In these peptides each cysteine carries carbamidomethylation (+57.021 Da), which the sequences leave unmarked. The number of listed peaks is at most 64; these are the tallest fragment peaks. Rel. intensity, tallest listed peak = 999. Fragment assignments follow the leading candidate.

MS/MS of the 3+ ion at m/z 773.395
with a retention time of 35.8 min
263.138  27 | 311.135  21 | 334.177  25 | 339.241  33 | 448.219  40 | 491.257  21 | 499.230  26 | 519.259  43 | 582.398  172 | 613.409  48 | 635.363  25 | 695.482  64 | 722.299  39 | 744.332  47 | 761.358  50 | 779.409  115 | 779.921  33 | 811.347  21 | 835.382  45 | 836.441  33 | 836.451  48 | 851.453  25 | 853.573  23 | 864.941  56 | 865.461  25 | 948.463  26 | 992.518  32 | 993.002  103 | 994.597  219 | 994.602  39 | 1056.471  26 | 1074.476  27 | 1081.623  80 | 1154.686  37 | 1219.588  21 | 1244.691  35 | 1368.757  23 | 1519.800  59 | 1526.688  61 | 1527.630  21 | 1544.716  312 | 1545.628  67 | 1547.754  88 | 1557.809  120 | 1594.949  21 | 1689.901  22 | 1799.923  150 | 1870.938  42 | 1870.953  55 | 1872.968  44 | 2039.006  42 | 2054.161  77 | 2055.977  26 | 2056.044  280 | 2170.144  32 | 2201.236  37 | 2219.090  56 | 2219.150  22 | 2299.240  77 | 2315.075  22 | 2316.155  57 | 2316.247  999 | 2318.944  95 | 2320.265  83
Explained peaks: 582.398 y_5 | 695.482 y_6 +I | 994.597 y_9 +PSN[Deamidated] | 1081.623 y_10 +S | 1244.691 y_11 +Y | 1557.809 y_14 +PSE | 779.409 y_14++ | 836.441 y_15++ +N | 864.941 y_16++ +G | 1799.923 y_17 +A | 1870.953 y_18 +A | 993.002 y_19++ +N | 2056.044 y_20 +A | 2219.090 y_21 +Y | 263.138 b_2 +VY | 334.177 b_3 +A | 448.219 b_4 +N | 519.259 b_5 +A | 761.358 b_8 +AGN | 1074.476 b_11 +PSE | 2039.006 y_20-NH3 | 744.332 b_8-NH3 | 1056.471 b_11-H2O | 339.241 PLK internal
Candidate: VYANAAGNPSEYSPSN[Deamidated]IPLKPK [good, 95%]
Mods: deamidation on N16; Elemental formula: C104H160N26O34; Matched intensity: 40%; Neutral mass: 2317.163 Da; Order not fixed by the main ion series: P9-E11, P14-N16, P18-K22

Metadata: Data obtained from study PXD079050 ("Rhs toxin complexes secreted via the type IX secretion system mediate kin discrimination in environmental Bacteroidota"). Origin (species): Chryseobacterium nematophagum. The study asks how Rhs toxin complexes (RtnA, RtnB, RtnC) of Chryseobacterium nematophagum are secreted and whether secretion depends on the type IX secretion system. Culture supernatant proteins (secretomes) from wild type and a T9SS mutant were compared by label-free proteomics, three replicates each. Conditions of this sample: material: culture supernatant (secreted proteins); time: overnight culture; extract: TCA precipitation. Proteolysis: trypsin. Measurements were performed with timsTOF HT as the instrument.